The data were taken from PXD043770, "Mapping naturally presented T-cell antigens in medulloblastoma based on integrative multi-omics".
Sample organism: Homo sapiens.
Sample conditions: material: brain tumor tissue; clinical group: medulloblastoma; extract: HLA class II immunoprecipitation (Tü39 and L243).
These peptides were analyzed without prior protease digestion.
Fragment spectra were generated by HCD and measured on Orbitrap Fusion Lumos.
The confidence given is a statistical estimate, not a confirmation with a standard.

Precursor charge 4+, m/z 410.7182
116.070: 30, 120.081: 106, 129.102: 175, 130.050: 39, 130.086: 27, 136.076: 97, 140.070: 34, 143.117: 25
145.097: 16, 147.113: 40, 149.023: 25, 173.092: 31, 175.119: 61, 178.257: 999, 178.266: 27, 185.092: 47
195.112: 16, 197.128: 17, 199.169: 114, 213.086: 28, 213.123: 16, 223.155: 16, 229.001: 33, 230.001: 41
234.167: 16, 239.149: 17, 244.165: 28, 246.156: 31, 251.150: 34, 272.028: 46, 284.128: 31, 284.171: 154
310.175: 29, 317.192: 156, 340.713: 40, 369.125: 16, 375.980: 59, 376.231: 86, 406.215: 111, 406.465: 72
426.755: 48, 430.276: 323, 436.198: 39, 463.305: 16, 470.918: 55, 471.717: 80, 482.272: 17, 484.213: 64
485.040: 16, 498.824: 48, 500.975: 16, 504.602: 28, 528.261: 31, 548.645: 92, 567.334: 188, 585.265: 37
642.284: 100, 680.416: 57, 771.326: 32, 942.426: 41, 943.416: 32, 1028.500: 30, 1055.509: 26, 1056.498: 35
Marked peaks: {"175.119": "y1", "246.156": "y2", "317.192": "y3", "430.276": "y4", "567.334": "y5", "284.171": "y5(2+)", "680.416": "y6", "340.713": "y6(2+)", "376.231": "y7(2+)", "426.755": "y8(2+)", "470.918": "y13(3+)", "504.602": "y14(3+)", "482.272": "y9-H2O(2+)", "213.086": "b2-NH3", "484.213": "b4-NH3", "585.265": "b5-NH3", "642.284": "b6-NH3", "771.326": "b7-NH3", "436.198": "b8-H2O(2+)", "942.426": "b9-H2O", "943.416": "b9-NH3", "471.717": "b9-H2O(2+)", "1055.509": "b10-H2O", "1056.498": "b10-NH3", "528.261": "b10-H2O(2+)", "406.215": "p-H2O(4+)", "406.465": "p-NH3(4+)", "145.097": "internal TA-CO", "173.092": "internal TA", "223.155": "internal LH-CO", "251.150": "internal LH"}
Putative peptide: QTDRTGETALHLAAR
Match confidence: 99%
Also possible: none found
PTMs: none
Calculated monoisotopic mass: 1638.8438 Da
Intensity explained: 47%
Bonds covered: 10 of 14
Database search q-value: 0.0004
Protein match: Neurogenic locus notch homolog protein 1 (NOTCH1, P46531)
Position in protein: 1923-1937
Protein's organism: Homo sapiens
Observed mass: 1638.844 Da